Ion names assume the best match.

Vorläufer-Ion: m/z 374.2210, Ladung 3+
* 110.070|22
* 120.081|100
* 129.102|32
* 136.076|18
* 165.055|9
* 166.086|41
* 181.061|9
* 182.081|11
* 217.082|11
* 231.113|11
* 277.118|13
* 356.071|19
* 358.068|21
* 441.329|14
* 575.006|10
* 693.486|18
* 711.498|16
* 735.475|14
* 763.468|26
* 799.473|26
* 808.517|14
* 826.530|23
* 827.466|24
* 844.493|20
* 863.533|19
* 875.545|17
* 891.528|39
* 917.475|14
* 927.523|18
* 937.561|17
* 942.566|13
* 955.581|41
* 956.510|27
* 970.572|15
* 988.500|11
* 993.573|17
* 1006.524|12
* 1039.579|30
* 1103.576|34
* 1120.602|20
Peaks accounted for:
166.086	y1 +F
711.498	b6
826.530	b7 +D
955.581	b8 +E
277.118	y2-H2O
693.486	b6-H2O
808.517	b7-H2O
937.561	b8-H2O
120.081	F immonium
Call: RKKAKVDEF
Reliability: fairly confident
Elemental formula: C50H85N15O14; Error: +1.0 ppm; Cleavages seen: 3 of 8; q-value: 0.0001; Neutral mass: 1119.641 Da

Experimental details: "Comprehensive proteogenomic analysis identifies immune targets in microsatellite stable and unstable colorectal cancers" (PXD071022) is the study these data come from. Species sampled: Homo sapiens. Experimental condition: material: primary tumor tissue (colon); clinical group: colorectal adenocarcinoma; extract: HLA class I peptides (W6/32 immunoprecipitation). Measurement was carried out with no protease digestion. For these measurements the instrument was Orbitrap Ascend.